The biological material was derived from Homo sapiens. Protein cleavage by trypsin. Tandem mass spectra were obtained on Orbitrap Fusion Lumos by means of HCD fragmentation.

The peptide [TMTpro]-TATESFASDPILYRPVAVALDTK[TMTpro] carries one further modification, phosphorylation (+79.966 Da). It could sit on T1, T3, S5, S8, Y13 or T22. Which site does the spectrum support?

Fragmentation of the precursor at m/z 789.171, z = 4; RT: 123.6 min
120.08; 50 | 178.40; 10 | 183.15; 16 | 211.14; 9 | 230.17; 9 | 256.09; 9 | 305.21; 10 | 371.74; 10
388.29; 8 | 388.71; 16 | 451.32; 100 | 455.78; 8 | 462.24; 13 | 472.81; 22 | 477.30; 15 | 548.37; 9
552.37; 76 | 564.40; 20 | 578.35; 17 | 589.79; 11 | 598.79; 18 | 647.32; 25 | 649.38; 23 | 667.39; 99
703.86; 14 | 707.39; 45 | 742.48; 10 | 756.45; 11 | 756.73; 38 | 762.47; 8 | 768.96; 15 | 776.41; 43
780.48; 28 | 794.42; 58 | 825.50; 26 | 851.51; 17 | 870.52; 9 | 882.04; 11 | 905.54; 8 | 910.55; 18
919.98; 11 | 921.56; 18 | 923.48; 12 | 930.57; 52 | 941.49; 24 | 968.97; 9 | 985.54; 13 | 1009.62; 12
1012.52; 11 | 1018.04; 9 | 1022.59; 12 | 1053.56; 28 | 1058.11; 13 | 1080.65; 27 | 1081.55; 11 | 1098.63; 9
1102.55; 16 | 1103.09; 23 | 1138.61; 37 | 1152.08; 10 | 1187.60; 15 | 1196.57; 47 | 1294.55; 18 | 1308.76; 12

It is on S8, making the peptide [TMTpro]-TATESFAS[Phospho]DPILYRPVAVALDTK[TMTpro]. Localization to S8 is in line with b5 at 794.42, b6 at 941.49 and b7 at 1012.52; localization to S5 is not. The observation of b4 at 707.39, b5 at 794.42 and b6 at 941.49 is consistent with S8 and inconsistent with T3. The fragment evidence, y12++ at 825.50, y14++ at 930.57 and b9 at 1294.55, agrees with S8 but not with Y13.

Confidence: very high, 99%
Ions assigned: imm. F (120.08), internal PI-CO (183.15), internal PI (211.14), whole tag (305.21), y1 (451.32), b2 (477.30), y2 (552.37), b3 (578.35), y3-H2O (649.38), y3 (667.39), b4 (707.39), y4-H2O (762.47), y11++ (768.96), b5-H2O (776.41), y4 (780.48), b5 (794.42), y12++ (825.50), y5 (851.51), y13++ (882.04), b14-H3PO4++ (919.98), y14-H2O++ (921.56), b6-H2O (923.48), y14++ (930.57), b6 (941.49), b14++ (968.97), b7 (1012.52), b16-H3PO4++ (1018.04), y16-H3PO4++ (1022.59), b17-H3PO4++ (1053.56), y17-H3PO4++ (1058.11), b8-H3PO4 (1081.55), b17++ (1102.55), b18-H3PO4++ (1103.09), b19-H3PO4++ (1138.61), b18++ (1152.08), b19++ (1187.60), b9-H3PO4 (1196.57), b9 (1294.55)